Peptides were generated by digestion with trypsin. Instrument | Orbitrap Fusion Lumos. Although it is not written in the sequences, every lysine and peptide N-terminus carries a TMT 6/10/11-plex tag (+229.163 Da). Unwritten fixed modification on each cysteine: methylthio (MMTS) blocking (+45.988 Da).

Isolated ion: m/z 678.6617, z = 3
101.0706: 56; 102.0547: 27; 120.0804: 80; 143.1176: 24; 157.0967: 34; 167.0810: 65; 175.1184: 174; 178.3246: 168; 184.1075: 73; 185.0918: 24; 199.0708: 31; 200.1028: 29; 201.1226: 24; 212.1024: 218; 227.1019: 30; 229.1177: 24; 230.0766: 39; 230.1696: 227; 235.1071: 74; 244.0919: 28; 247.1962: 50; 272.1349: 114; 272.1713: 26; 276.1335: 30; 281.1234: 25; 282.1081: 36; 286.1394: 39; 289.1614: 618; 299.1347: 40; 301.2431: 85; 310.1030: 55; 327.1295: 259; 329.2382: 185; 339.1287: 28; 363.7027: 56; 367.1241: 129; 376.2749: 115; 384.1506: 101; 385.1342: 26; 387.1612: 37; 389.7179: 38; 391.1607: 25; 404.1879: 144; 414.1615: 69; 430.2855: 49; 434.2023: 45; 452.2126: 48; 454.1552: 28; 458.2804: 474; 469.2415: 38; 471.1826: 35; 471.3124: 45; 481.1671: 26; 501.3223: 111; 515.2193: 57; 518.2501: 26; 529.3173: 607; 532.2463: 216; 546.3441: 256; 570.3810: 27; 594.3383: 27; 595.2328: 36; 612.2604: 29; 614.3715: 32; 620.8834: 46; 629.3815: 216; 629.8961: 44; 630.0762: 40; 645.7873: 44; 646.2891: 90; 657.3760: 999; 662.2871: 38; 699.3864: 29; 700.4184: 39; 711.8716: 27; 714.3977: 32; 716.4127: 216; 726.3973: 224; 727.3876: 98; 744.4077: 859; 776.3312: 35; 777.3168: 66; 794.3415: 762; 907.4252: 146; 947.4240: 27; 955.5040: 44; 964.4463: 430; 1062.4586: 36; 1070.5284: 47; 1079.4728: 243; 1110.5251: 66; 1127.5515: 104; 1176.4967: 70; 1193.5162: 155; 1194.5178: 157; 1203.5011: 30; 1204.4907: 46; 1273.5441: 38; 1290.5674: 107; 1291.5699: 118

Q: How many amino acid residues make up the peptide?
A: 16 residues long.

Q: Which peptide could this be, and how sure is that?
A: VQ[+0.9840]AQSPNDGLDFQDNR
Certainty: secure

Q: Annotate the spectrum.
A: 175.12 y1; 289.16 y2; 404.19 y3; 532.25 y4; 794.34 y6; 907.43 y7; 964.45 y8; 1079.47 y9; 1193.52 y10; 1290.57 y11; 645.79 y11^2; 329.24 b1; 458.28 b2; 529.32 b3; 657.38 b4; 744.41 b5; 955.50 b7; 1070.53 b8; 1127.55 b9; 272.13 y2-17; 387.16 y3-17; 515.22 y4-17; 662.29 y5-17; 776.33 y6-18; 777.32 y6-17; 947.42 y8-17; 1176.50 y10-17; 1273.54 y11-17; 726.40 b5-18; 727.39 b5-17; 1110.53 b9-17; 301.24 a1; 430.29 a2; 501.32 a3; 629.38 a4; 716.41 a5; 157.10 SP-28 internal; 167.08 SP-18 internal; 184.11 PN-28 internal; 185.09 SP internal; 200.10 AQ internal; 201.12 LD-28 internal; 212.10 PN internal; 229.12 LD internal; 230.08 ND internal; 244.09 QD internal; 276.13 FQ internal; 281.12 SPN-18 internal; 286.14 DGL internal; 299.13 SPN internal; 327.13 PND internal; 384.15 PNDG internal; 391.16 DFQ internal; 414.16 SPND internal; 612.26 PNDGLD internal; 101.07 imm Q; 120.08 imm F; 230.17 intact tag; 1194.52 y10 M+1; 1291.57 y11 M+1

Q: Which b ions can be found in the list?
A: b1, b2, b3, b4, b5, b7, b8 and b9.

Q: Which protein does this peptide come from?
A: Sialidase-2 (Neu2, Q9JMH3), residues 244 to 259.

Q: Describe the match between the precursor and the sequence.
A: Taking 678.6624 as the calculated m/z, the error equals -1.0 ppm.

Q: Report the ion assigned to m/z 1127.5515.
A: The m/z 1127.5515 peak is b9, meaning the first 9 residues (VQAQSPNDG), charge 1+.